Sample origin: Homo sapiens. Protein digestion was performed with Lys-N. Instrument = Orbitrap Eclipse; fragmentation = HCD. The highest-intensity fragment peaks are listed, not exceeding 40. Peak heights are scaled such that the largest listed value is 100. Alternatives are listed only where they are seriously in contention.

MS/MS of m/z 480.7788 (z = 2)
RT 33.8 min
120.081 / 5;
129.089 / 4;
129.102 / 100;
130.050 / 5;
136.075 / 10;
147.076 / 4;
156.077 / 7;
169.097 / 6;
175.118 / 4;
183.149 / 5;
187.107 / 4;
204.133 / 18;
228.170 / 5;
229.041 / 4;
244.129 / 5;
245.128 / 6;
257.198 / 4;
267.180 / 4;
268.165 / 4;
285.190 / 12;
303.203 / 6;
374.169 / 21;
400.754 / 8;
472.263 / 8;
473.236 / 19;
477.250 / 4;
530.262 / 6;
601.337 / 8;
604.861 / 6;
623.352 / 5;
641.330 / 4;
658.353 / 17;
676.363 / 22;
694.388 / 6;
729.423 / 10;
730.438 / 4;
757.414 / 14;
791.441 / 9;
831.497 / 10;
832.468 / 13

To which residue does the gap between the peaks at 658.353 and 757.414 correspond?
Here the gap is 99.061, a match for valine (V) with its residue mass of 99.068.

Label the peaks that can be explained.
204.133 -> y2+ | 303.203 -> y3+ | 676.363 -> y6+ | 285.190 -> b3+ | 658.353 -> b6+ | 757.414 -> b7+ | 187.107 -> y2-NH3+ | 169.097 -> b2-NH3+ | 267.180 -> b3-H2O+ | 268.165 -> b3-NH3+ | 641.330 -> b6-NH3+ | 257.198 -> a3+ | 729.423 -> a7+ | 472.263 -> precursor-NH3++ | 374.169 -> internal PFE | 473.236 -> internal VPFE | 120.081 -> immonium F

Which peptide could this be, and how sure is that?
KGVPFEVKG (high, 99%)

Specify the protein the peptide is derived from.
Aminoacyl tRNA synthase complex-interacting multifunctional protein 1 (AIMP1, Q12904), residues 289 to 297.